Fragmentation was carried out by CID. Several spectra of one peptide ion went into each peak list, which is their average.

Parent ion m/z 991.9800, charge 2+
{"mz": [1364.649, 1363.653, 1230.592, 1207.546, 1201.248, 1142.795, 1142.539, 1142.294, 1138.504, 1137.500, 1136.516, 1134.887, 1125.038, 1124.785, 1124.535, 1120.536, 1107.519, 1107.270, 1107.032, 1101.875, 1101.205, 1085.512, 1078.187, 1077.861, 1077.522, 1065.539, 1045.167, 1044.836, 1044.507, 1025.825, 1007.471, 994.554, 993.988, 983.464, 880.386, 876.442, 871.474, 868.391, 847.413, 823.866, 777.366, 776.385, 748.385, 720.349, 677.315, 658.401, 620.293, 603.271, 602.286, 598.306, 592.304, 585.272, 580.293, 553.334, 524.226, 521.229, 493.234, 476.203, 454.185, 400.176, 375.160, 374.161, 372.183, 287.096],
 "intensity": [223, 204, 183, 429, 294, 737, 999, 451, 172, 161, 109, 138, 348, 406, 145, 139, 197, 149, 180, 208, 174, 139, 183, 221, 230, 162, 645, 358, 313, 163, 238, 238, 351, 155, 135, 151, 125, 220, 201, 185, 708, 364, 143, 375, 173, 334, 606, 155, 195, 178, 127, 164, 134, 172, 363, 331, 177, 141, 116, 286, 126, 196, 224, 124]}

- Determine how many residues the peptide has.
  It contains 19 residues.

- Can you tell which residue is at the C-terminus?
  Lysine [K].

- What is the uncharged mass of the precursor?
  1981.945 Da, obtained as 2 × (m/z − 1.00728).

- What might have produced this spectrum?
    TSGQFVGVAEMVGPVDFDK | 0.99

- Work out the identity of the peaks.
  524.226 = y4+, 720.349 = y6+, 777.366 = y7+, 876.442 = y8+, 1007.471 = y9+, 1136.516 = y10+, 1207.546 = y11+, 1363.653 = y13+, 374.161 = b4+, 521.229 = b5+, 620.293 = b6+, 677.315 = b7+, 776.385 = b8+, 847.413 = b9+, 602.286 = b6-H2O+, 603.271 = b6-NH3+, 493.234 = a5+, 592.304 = a6+, 748.385 = a8+, 983.464 = p-NH3++, 1364.649 = y13+ 13C

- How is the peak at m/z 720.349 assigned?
  At m/z 720.349: y6+, corresponding to the last 6 residues (PVDFDK), charge 1+.

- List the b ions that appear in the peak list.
  b4, b5, b6, b7, b8 and b9.

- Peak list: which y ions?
  y4, y6, y7, y8, y9, y10, y11 and y13.